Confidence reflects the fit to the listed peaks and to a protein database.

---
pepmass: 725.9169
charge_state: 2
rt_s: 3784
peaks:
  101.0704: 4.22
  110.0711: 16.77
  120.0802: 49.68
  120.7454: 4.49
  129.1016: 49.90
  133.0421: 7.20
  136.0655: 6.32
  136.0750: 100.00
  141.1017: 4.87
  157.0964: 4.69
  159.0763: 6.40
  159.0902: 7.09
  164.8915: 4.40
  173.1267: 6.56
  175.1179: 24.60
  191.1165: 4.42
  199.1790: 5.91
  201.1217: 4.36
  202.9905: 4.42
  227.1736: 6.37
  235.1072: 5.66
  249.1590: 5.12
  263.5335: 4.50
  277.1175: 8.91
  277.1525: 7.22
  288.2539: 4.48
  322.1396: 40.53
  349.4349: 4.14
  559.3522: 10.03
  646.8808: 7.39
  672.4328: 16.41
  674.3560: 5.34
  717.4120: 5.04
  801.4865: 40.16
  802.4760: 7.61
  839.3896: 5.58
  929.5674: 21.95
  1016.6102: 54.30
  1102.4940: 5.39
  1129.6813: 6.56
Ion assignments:
175.1179  y1 +R
559.3522  y5
672.4328  y6 +L
801.4865  y7 +E
929.5674  y8 +K
1016.6102  y9 +S
1129.6813  y10 +L
646.8808  y11(2+) +Y
159.0763  b2 +SA
322.1396  b3 +Y
717.4120  parent-17(2+)
173.1267  internal LS-28
199.1790  internal LL-28
201.1217  internal LS
227.1736  internal LL
235.1072  internal AY
249.1590  internal YL-28
277.1525  internal YL
136.0750  imm. Y
Best match: SAYLSKELASLLR, confident, 99%
Error: +0.1 ppm | Bonds covered: 8 of 12 | Taxon: Homo sapiens

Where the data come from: Organism: Homo sapiens. Sample details: material: urine; method: MStern blot, Q Exactive, 75 min gradient, DDA. The proteins had been digested by trypsin. Fragmentation by HCD.